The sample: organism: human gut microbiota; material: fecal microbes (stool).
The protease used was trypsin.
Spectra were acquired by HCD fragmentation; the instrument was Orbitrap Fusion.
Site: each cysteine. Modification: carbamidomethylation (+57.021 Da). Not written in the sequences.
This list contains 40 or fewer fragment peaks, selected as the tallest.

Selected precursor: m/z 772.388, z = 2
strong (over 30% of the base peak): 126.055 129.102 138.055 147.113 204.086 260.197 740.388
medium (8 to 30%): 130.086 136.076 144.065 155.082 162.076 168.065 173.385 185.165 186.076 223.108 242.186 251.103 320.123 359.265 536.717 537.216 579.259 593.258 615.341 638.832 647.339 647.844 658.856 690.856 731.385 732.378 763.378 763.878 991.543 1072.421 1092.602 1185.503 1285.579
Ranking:
1. YSSNTDKEM[Oxidation]IVLK | 99%
Mods: oxidation on M9
Calculated mass: 1542.7600 Da
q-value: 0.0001
Labelled peaks: 740.388 = precursor-CH4SO++; 260.197 = y2; 147.113 = y1; 129.102 = y1-H2O; 690.856 = y12++; 136.076 = immonium Y; 223.108 = a2; 647.844 = y11++ 13C; 647.339 = y11++; 658.856 = y12-CH4SO++; 763.878 = precursor-NH3++; 763.378 = precursor-H2O++; 359.265 = y3; 991.543 = y8; 251.103 = b2; 320.123 = b3-H2O; 537.216 = b9++ 13C; 593.258 = b10++; 1072.421 = b9; 536.717 = b9++; 130.086 = y1-NH3; 615.341 = y11-CH4SO++; 1092.602 = y9; 242.186 = y2-H2O; 1185.503 = b10; 638.832 = y11-NH3++